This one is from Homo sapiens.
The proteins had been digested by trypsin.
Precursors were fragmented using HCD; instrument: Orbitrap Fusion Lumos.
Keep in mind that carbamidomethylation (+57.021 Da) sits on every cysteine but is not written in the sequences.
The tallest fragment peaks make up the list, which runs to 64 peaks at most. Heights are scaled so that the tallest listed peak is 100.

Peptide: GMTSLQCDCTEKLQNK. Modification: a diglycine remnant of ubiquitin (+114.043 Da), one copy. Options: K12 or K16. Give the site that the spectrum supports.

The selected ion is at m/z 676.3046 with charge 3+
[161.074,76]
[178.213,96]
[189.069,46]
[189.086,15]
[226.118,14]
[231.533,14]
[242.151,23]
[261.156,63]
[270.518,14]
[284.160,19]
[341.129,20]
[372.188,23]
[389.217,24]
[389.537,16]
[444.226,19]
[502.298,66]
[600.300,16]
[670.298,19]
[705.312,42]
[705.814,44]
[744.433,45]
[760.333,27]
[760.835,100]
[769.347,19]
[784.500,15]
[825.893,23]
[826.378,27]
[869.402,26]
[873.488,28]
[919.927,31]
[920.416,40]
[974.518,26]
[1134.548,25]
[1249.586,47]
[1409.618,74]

site: K12 | peptide: GMTSLQCDCTEK(gg)LQNK. Fits K12, not K16: y3 at 389.217 and y4 at 502.298.

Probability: 0.99
Ion assignments: 261.156 -> y2 | 389.217 -> y3 | 502.298 -> y4 | 744.433 -> y5 | 873.488 -> y6 | 974.518 -> y7 | 1134.548 -> y8 | 1249.586 -> y9 | 1409.618 -> y10 | 705.312 -> y10^2 | 769.347 -> y11^2 | 825.893 -> y12^2 | 869.402 -> y13^2 | 919.927 -> y14^2 | 189.069 -> b2 | 372.188 -> y3-NH3 | 760.333 -> y11-H2O^2 | 760.835 -> y11-NH3^2 | 161.074 -> a2 | 670.298 -> precursor-H2O^3 | 189.086 -> int(TS) | 242.151 -> int(LQ) | 705.814 -> y10^2 13C